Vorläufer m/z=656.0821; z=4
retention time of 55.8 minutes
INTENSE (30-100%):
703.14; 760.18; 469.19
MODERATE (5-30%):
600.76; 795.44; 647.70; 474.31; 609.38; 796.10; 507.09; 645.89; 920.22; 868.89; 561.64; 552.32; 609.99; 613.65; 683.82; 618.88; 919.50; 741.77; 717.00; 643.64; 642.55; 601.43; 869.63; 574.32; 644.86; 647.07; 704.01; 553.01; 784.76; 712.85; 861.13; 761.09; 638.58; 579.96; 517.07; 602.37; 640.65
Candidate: KQGM(ox)LPLTFANPADYDKIQPSDR [90%]
Modified residues: oxidation on M4; Chemical formula: C115H181N31O37S; Neutral mass: 2620.299 Da; Residues whose order the peaks leave open: K1-L5, P6-L7, P12-A13, D14-Q19, P20-R23
Interpreted peaks: 469.19 y12^3, 474.31 y4, 507.09 y13^3, 552.32 b10^2, 574.32 b5, 609.38 b11^2, 618.88 y10^2, 703.14 y12^2, 717.00 b19^3, 760.18 y13^2, 795.44 y14^2, 868.89 y15^2, 919.50 y16^2

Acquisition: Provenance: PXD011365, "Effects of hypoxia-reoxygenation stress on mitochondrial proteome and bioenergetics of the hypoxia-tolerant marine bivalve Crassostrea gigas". The biological material was derived from Magallana gigas. Recorded for this sample: material: gill mitochondria. Proteins were proteolysed with trypsin. These are CID spectra. Fragments were measured at unit resolution, so match them within 0.5 m/z.